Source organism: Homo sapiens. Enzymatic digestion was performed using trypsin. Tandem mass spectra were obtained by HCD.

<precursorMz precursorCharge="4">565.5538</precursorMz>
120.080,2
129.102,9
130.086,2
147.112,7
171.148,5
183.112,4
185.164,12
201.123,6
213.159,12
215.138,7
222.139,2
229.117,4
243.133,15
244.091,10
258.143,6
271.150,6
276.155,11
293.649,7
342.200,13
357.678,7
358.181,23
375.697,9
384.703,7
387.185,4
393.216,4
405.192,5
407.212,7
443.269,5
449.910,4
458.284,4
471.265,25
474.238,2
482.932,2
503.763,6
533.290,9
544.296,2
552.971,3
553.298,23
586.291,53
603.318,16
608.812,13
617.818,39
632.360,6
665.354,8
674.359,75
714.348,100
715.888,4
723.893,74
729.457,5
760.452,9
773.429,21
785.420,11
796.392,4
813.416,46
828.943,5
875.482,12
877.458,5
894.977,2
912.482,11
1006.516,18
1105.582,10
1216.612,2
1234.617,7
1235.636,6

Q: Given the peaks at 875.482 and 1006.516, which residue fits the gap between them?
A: The residue matching the gap of 131.034 is methionine (M), residue mass 131.040.

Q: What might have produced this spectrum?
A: RNSLDQVVLEVMDKVKEEK
Probability correct: 0.99

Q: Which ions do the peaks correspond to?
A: y1-H2O+ 129.10; y1-NH3+ 130.09; y1+ 147.11; int(SL-H2O) 183.11; int(VL-CO) 185.16; int(SL) 201.12; int(VL) 213.16; int(LE-CO) 215.14; int(LD) 229.12; int(LE) 243.13; int(DQ) 244.09; y2-H2O+ 258.14; b2+ 271.15; y2+ 276.16; b5++ 293.65; int(VLE) 342.20; b6++ 357.68; b3+ 358.18; y3-H2O+ 387.19; y3+ 405.19; b7++ 407.21; a4+ 443.27; y11+++ 449.91; b4+ 471.27; int(VMDK) 474.24; y12+++ 482.93; y8++ 503.76; y4+ 533.29; y9-H2O++ 544.30; y9++ 553.30; b5+ 586.29; y10-H2O++ 608.81; y10++ 617.82; y5+ 632.36; y11-H2O++ 665.35; y11++ 674.36; b6+ 714.35; y12++ 723.89; y6+ 760.45; y13++ 773.43; a7+ 785.42; b7-NH3+ 796.39; b7+ 813.42; y14-NH3++ 828.94; y7+ 875.48; y15++ 894.98; b8+ 912.48; y8+ 1006.52; y9+ 1105.58; y10-H2O+ 1216.61; y10+ 1234.62

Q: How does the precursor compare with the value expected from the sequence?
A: The expected m/z is 565.5558, making the error -3.5 ppm.

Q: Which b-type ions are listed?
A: b2, b3, b4, b5, b6, b7 and b8.